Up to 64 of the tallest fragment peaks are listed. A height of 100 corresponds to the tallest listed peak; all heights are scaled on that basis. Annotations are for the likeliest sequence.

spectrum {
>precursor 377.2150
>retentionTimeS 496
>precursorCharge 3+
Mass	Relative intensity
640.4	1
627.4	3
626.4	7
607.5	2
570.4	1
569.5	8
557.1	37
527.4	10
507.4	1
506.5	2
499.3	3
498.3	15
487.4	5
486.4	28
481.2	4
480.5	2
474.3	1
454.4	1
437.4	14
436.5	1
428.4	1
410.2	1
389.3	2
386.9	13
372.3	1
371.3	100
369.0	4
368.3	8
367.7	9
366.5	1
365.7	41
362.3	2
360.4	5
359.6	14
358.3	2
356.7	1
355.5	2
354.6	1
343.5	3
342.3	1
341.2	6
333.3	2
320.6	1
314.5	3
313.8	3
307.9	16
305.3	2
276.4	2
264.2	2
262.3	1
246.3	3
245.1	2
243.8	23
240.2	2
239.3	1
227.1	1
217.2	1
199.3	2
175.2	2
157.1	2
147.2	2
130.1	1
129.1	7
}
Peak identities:
- 486.4: y4
- 243.8: y4++
- 307.9: y5++
- 343.5: y6++
- 386.9: y7++
- 437.4: y8++
- 358.3: b3
- 240.2: b2-NH3
- 341.2: b3-NH3
- 498.3: b5-H2O
- 626.4: b6-H2O
- 487.4: y4 isotope
- 499.3: b5-H2O isotope
- 627.4: b6-H2O isotope
Putative IDs:
1. QQTSAKPLTR - 99%
Elemental formula: C47H84N16O16
Cleavages seen: 5 of 9
Neutral mass: 1128.623 Da
Order taken from the database: P7-R10

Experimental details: Species of origin: Bacteroides thetaiotaomicron. Experimental condition: strain: 3731. The protease here was trypsin. Instrument: LTQ Orbitrap Classic, CID. The fragment scans are low resolution (about ±0.5 m/z).